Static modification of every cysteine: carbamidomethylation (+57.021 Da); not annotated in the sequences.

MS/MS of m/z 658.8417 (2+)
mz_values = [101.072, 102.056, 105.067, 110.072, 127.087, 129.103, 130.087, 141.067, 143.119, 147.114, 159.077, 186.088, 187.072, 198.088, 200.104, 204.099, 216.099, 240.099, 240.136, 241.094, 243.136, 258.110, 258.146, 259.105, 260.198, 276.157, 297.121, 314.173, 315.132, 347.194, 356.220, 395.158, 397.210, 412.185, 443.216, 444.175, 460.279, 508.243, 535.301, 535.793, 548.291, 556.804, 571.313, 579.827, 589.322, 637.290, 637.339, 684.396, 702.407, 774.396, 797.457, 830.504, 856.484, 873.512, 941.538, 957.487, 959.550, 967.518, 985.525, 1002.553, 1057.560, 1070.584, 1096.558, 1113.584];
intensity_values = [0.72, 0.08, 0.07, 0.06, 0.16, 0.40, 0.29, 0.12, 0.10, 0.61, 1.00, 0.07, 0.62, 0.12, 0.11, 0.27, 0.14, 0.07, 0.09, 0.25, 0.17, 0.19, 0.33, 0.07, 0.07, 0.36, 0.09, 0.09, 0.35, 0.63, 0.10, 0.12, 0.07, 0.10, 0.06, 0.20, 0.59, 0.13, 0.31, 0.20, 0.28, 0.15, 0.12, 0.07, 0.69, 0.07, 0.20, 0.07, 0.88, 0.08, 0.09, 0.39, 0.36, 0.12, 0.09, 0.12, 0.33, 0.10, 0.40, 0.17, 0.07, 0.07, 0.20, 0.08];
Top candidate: (+43.01)-DAQEKLELAEK (tentative); alternatively DAQEK(+43.01)LELAEK (tentative)
The site of the modification is ambiguous.
Peak assignments under the best match:
101.072 → Q immonium
102.056 → E immonium
129.103 → y1-H2O
130.087 → y1-NH3
147.114 → y1
200.104 → internal AQ
240.099 → internal QE-H2O
243.136 → internal LE
258.110 → internal QE
258.146 → y2-H2O
276.157 → y2
314.173 → internal ELA
347.194 → y3
356.220 → internal LEL
443.216 → internal ELAE
460.279 → y4
535.301 → y9-H2O^2
535.793 → y9-NH3^2
571.313 → y5-H2O
579.827 → y10^2
589.322 → y5
684.396 → y6-H2O
702.407 → y6
830.504 → y7
941.538 → y8-H2O
959.550 → y8
1070.584 → y9-NH3

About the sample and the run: The sample is from Homo sapiens. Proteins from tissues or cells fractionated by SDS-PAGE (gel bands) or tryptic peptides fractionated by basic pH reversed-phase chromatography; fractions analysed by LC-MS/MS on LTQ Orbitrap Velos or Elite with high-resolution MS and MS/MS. Recorded for this sample: clinical group: histologically normal; time: adult; material: heart; extract: basic reversed-phase peptide fractionation; method: basic reversed-phase fractionation, LTQ Orbitrap Velos; fraction: 14. Proteins were subjected to digestion with trypsin. Peptides were fragmented with HCD.